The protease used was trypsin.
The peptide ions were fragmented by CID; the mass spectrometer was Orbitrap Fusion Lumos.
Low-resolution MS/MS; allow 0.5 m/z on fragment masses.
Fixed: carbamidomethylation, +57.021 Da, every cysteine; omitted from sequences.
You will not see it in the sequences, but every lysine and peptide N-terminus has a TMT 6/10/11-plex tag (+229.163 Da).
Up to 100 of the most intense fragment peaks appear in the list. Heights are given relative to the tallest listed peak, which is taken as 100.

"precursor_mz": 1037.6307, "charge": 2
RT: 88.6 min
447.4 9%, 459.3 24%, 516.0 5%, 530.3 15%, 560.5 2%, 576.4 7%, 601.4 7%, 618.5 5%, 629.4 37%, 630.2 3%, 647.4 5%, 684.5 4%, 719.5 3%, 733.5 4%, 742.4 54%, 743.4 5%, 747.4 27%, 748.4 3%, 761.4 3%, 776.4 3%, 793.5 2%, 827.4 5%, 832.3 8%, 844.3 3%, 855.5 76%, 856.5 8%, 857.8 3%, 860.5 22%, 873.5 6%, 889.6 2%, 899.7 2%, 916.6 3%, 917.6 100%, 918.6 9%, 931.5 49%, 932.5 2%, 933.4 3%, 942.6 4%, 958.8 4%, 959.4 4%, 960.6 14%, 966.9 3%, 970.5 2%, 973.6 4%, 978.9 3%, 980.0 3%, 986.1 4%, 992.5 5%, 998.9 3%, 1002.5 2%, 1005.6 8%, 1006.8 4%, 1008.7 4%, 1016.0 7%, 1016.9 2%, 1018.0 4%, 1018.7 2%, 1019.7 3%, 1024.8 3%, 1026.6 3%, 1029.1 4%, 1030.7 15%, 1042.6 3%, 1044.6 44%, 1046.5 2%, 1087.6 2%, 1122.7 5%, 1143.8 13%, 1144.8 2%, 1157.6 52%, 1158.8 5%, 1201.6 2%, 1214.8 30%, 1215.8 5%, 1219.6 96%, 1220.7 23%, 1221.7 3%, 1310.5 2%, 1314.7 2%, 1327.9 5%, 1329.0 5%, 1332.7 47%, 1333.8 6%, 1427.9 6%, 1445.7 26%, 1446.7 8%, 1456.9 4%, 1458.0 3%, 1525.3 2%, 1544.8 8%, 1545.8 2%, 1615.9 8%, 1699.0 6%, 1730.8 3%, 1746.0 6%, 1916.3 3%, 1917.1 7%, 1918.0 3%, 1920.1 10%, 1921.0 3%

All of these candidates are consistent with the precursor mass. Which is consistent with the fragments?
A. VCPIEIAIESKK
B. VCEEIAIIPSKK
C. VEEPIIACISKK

Option B.

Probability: 0.99
Annotation:
- 917.6: y4
- 1157.6: b8
- 931.5: b6
- 1044.6: b7
- 1214.8: y7
- 747.4: b4
- 860.5: b5
- 1030.7: y5
- 1143.8: y6
- 918.6: y4 isotope
- 1699.0: b11
- 873.5: y11^2+
- 1746.0: y11
- 1329.0: y8 isotope
- 1327.9: y8
- 1215.8: y7 isotope
- 733.5: y2
- 1456.9: y9
- 748.4: b4 isotope
- 1458.0: y9 isotope
- 1026.6: b7-18
- 1144.8: y6 isotope
- 793.5: y10^2+
- 932.5: b6 isotope
- 899.7: y4-18